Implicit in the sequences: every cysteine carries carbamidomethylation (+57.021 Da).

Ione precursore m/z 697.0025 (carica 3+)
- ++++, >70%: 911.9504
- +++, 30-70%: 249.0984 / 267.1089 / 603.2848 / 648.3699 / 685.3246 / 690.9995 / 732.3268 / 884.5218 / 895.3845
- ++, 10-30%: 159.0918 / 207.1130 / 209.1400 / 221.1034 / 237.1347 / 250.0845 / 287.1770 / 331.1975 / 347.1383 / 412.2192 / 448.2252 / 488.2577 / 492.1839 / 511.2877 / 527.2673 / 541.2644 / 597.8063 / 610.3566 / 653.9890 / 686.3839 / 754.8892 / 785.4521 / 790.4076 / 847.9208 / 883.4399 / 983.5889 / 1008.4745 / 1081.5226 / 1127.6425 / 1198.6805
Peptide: EHGADALINYSTEDLRER
Reliability: 0.90
Other possibilities: none
Molecular formula: C87H137N27O33
Share of listed intensity explained: 34%
From protein: NADPH:quinone oxidoreductase (H16_A2377, Q0K949)
Species: Cupriavidus necator
Measured neutral mass: 2087.986 Da
Residues whose order the peaks leave open: L7-D14, L15-R18
Annotation:
911.95  y16^2
249.10  b2-H2O
267.11  b2
691.00  p-H2O^3
790.41  y13^2
653.99  y17^3
847.92  y14^2
883.44  y15^2
287.18  y4^2
754.89  y12^2
492.18  b5-H2O
Probable co-eluting peptide: VPAGSVVVAGNLPSK (2+, m/z 697.90): y3 331.20, b5 412.22, b6 511.29, b7 610.36, y7 686.38, y8 785.45, y9 884.52, y10 983.59, y12 1127.64, y13 1198.68

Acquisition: The sample was taken from Cupriavidus necator H16. Cleavage enzyme: trypsin. Fragmentation by HCD; spectra measured on Q Exactive HF.